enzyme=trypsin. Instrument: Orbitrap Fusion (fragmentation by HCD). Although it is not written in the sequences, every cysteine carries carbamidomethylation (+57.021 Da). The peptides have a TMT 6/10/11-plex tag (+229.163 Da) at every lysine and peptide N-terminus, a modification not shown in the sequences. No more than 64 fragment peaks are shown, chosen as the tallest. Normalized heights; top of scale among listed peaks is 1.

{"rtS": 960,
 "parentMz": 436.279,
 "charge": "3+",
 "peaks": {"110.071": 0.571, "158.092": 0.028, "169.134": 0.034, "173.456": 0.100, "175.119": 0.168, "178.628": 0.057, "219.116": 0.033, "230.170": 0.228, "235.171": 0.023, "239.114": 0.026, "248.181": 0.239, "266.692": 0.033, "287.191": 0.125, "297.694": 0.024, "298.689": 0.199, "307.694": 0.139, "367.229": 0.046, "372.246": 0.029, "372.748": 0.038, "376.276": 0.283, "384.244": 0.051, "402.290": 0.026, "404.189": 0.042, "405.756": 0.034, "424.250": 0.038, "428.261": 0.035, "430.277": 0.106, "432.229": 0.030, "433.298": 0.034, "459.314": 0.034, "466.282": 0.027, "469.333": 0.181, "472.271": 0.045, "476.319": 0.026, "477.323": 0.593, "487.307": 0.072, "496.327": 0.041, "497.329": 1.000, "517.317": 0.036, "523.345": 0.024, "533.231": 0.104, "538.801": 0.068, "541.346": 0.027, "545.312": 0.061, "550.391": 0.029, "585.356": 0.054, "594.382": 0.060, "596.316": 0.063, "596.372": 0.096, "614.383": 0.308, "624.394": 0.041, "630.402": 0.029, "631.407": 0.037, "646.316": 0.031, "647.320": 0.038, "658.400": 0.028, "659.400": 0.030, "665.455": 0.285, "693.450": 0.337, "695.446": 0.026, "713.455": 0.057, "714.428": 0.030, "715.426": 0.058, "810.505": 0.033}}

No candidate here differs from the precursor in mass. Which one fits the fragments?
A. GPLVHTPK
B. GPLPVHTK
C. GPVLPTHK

Best fit: B
Ion types: b and y; matched: 8 for A, 13 for B and 7 for C.

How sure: 99%
Peak assignments: b3 497.329, y2 477.323, imm H 110.071, b5 693.450, y3 614.383, a5 665.455, y1 376.276, cleaved tag 230.170, y3-H2O^2 298.689, a3 469.333, y3^2 307.694, b1 287.191, precursor-H2O^3 430.277, y3-H2O 596.372, b4 594.382, y4 713.455, b2 384.244, y5^2 405.756, y2-H2O 459.314, y5 810.505, b7^2 466.282, internal HT 239.114, y4-H2O 695.446
Further peaks fit a co-eluting peptide: IDSLLENDR/3 at m/z 435.24, with y1 175.119, y3 404.189, y4 533.231, b3 545.312, y5 646.316, b4 658.400